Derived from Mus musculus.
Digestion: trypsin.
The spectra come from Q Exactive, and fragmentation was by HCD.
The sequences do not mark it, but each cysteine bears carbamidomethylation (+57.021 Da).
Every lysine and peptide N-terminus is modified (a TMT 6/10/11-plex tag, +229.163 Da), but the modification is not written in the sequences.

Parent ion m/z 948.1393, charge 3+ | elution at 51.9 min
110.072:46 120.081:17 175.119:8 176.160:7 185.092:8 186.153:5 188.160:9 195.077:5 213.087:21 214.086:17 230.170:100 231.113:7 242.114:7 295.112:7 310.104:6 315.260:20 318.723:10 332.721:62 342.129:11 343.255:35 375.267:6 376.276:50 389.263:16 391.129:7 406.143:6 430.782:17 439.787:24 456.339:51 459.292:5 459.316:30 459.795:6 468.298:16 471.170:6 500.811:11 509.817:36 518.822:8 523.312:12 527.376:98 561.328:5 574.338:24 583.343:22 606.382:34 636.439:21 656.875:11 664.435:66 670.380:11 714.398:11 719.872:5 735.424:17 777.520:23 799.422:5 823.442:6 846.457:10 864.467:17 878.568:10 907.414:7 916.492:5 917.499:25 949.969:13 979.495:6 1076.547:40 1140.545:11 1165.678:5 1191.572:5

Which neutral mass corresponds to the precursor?
2841.396 Da, where the mass equals 3 times (m/z − 1.00728).

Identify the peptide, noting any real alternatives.
ILAHLTGTEFM[Oxidation]QDPDEEFM[Oxidation]K
Probability: 99%

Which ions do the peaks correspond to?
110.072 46 Imm-H
120.081 17 Imm-F
175.119 8 unknown
176.160 7 unknown
185.092 8 internal DP-CO
186.153 5 unknown
188.160 9 unknown
195.077 5 unknown
213.087 21 internal DP
214.086 17 unknown
230.170 100 intact tag
231.113 7 unknown
242.114 7 unknown
295.112 7 internal FM[Oxidation]
310.104 6 unknown
315.260 20 a(1)
318.723 10 unknown
332.721 62 b(4)++
342.129 11 internal PDE
343.255 35 b(1)
375.267 6 unknown
376.276 50 y(1)
389.263 16 b(5)++
391.129 7 internal M[Oxidation]QD
406.143 6 unknown
430.782 17 b(6)-H2O++
439.787 24 b(6)++
456.339 51 b(2)
459.292 5 b(7)-H2O++
459.316 30 y(2)-CH4SO
459.795 6 b(7)-H2O++ 13C
468.298 16 b(7)++
471.170 6 internal PDEE
500.811 11 unknown
509.817 36 b(8)-H2O++
518.822 8 b(8)++
523.312 12 y(2)
527.376 98 b(3)
561.328 5 unknown
574.338 24 b(9)-H2O++
583.343 22 b(9)++
606.382 34 y(3)-CH4SO
636.439 21 a(4)
656.875 11 b(10)++
664.435 66 b(4)
670.380 11 y(3)
714.398 11 unknown
719.872 5 unknown
735.424 17 y(4)-CH4SO
777.520 23 b(5)
799.422 5 y(4)
823.442 6 unknown
846.457 10 unknown
864.467 17 y(5)-CH4SO
878.568 10 b(6)
907.414 7 unknown
916.492 5 unknown
917.499 25 unknown
949.969 13 unknown
979.495 6 y(6)-CH4SO
1076.547 40 y(7)-CH4SO
1140.545 11 y(7)
1165.678 5 b(9)
1191.572 5 y(8)-CH4SO

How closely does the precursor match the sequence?
The expected m/z is 948.1396, making the error -0.3 ppm.

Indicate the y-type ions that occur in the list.
y1, y2, y3, y4 and y7.